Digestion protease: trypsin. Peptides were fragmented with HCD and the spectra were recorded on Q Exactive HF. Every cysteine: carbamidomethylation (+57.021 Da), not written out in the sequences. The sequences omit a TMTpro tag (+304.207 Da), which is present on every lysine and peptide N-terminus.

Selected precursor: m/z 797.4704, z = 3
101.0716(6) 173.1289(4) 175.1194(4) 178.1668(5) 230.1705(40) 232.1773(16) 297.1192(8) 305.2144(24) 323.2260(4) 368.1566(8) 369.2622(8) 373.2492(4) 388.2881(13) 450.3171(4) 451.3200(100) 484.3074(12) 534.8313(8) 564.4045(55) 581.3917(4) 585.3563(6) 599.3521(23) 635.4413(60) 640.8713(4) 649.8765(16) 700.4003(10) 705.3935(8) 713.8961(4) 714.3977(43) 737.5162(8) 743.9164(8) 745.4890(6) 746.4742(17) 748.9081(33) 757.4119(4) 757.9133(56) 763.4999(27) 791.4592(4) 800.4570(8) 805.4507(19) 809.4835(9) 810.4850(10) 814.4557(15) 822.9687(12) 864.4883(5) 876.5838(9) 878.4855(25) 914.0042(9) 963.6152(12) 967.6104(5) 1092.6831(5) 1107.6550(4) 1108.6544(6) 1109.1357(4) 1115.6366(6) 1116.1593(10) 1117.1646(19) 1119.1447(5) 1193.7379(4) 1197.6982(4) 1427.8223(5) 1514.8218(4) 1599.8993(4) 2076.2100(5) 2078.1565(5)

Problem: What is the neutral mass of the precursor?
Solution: 2389.389 Da; that is (m/z − 1.00728) times 3.

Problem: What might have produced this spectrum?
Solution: KTETETESLQALK
Confidence in the match: near certain

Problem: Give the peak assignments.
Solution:
  451.3200 y1
  564.4045 y2
  635.4413 y3
  763.4999 y4
  876.5838 y5
  963.6152 y6
  737.5162 b1
  369.2622 b1^2
  967.6104 b3
  484.3074 b3^2
  534.8313 b4^2
  1197.6982 b5
  599.3521 b5^2
  649.8765 b6^2
  714.3977 b7^2
  1514.8218 b8
  757.9133 b8^2
  814.4557 b9^2
  878.4855 b10^2
  914.0042 b11^2
  745.4890 y4-H2O
  746.4742 y4-NH3
  640.8713 b6-H2O^2
  705.3935 b7-H2O^2
  748.9081 b8-H2O^2
  805.4507 b9-H2O^2
  101.0716 Imm-Q
  305.2144 tag ion

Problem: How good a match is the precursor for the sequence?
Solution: Using the theoretical m/z of 797.4701, one obtains an error of +0.3 ppm.